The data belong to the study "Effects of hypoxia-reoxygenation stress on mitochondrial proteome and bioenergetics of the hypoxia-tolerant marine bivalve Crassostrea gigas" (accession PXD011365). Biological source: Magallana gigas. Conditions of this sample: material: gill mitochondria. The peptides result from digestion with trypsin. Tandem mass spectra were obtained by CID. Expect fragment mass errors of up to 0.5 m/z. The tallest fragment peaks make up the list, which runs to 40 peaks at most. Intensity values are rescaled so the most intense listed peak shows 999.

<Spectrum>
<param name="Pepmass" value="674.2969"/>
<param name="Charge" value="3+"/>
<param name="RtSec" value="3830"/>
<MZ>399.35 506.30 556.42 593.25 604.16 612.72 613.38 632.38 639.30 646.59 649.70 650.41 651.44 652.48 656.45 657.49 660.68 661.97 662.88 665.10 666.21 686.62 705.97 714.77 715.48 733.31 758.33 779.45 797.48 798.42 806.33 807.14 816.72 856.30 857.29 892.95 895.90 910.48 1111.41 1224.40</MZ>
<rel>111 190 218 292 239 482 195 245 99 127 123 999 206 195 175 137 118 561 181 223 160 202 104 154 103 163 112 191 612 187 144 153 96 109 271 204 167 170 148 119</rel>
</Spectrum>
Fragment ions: 506.30 (y4) | 650.41 (y6) | 797.48 (y7) | 399.35 (y7(2+)) | 910.48 (y8) | 1111.41 (b9) | 556.42 (b9(2+)) | 1224.40 (b10) | 612.72 (b10(2+)) | 686.62 (b11(2+)) | 758.33 (b13(2+)) | 632.38 (y6-H2O) | 807.14 (b14-H2O(2+)) | 593.25 (y5 or b4) | 705.97 (b12-H2O(2+) or y13-H2O(2+)) | 714.77 (y13(2+) or b12(2+)) | 651.44 (y6 iso1) | 798.42 (y7 iso1)
Proposed peptide: YDWKDSNMALFGSDTDR (confidence 99%)
Modifications: none; Elemental formula: C87H125N23O31S; Precursor error: +2.8 ppm; Matched intensity: 54%; Cleavages seen: 4 of 16; Protein match: Actin-modulator (CGI_10002689, K1PE57); Position in protein: 10-26; Organism: Magallana gigas; Measured neutral mass: 2019.869 Da; Order not shown by the fragments: Y1-A9, G12-S13, D14-R17